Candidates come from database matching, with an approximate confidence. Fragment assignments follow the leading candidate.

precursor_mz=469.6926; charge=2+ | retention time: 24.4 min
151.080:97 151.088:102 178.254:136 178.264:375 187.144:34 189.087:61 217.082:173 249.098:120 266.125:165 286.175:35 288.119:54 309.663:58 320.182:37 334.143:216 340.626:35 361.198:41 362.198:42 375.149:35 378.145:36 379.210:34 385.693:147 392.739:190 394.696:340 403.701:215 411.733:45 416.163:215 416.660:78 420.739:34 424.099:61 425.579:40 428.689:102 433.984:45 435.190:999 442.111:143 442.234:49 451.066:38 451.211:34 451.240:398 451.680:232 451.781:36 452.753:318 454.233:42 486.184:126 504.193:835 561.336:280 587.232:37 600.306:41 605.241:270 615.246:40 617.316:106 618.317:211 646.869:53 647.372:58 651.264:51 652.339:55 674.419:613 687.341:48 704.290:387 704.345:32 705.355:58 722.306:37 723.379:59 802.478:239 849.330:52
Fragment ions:
334.143: y3
435.190: y4
651.264: y6
722.306: y7
217.082: b2
288.119: b3
375.149: b4
504.193: b5
605.241: b6
849.330: b8
704.290: y7-H2O
486.184: b5-H2O
587.232: b6-H2O
189.087: a2
Assignment: SEASETPM(+15.99)A
How sure: confident, 99%
Not ruled out: none
Mods: oxidation on M8 | Elemental formula: C36H59N9O18S | Precursor error: +0.8 ppm | Explained intensity: 36% | Protein match: Melanoma-associated antigen H1 (MAGEH1, Q9H213) | Protein's organism: Homo sapiens | Order not shown by the fragments: S1-E2, P7-M8

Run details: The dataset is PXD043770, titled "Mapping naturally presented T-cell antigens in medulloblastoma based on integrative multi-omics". Biological source: Homo sapiens. The sample: material: brain tumor tissue; clinical group: medulloblastoma; extract: HLA class I immunoprecipitation (W6/32). The peptides were measured without protease digestion. Data were collected with CID fragmentation on Orbitrap Fusion Lumos.